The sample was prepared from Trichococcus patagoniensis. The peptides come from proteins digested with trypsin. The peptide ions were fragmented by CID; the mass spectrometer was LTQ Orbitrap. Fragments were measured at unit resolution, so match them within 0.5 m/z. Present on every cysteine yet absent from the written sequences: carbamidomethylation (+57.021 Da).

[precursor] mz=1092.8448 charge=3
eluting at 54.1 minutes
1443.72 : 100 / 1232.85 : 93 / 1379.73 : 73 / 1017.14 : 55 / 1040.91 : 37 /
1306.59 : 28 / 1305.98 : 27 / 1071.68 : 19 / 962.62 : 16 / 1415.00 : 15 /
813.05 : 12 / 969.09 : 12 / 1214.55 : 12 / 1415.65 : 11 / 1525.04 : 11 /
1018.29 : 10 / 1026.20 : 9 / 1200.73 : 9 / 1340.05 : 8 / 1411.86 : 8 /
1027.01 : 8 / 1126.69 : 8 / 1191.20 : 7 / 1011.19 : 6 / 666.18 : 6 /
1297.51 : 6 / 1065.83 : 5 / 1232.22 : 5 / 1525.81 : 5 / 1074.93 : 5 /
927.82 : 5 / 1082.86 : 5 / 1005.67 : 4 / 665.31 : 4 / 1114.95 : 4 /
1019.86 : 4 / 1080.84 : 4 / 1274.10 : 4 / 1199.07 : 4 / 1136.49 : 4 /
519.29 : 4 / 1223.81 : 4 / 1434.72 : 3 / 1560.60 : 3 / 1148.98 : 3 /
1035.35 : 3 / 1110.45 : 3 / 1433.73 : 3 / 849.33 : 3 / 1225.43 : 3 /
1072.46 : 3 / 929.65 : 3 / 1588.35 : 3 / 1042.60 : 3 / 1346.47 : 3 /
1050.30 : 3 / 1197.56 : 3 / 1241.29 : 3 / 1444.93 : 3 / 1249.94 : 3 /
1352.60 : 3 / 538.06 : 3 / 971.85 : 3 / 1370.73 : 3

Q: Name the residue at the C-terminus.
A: Arginine, R.

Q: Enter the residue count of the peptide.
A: 29 residues long.

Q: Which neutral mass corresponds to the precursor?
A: It comes to 3275.513 Da, via (m/z − 1.00728) × 3.

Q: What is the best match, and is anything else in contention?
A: GVAYGAM[+15.9949]FPDSIDTM[+15.9949]HQANEFIALDDLFR [confident, 99%]

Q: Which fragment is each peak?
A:
m/z 665.31: y5
m/z 849.33: y7
m/z 1352.60: y11
m/z 969.09: y16++
m/z 1026.20: y17++
m/z 1082.86: y18++
m/z 1126.69: y19++
m/z 1232.85: y21++
m/z 1305.98: y22++
m/z 1379.73: y23++
m/z 1415.00: y24++
m/z 1443.72: y25++
m/z 1525.04: y26++
m/z 1017.14: y26+++
m/z 1040.91: y27+++
m/z 519.29: b6
m/z 666.18: b7
m/z 813.05: b8
m/z 1225.43: b12
m/z 1019.86: b19++
m/z 1214.55: b22++
m/z 1249.94: b23++
m/z 962.62: y8 or b18++

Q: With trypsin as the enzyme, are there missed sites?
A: No, none.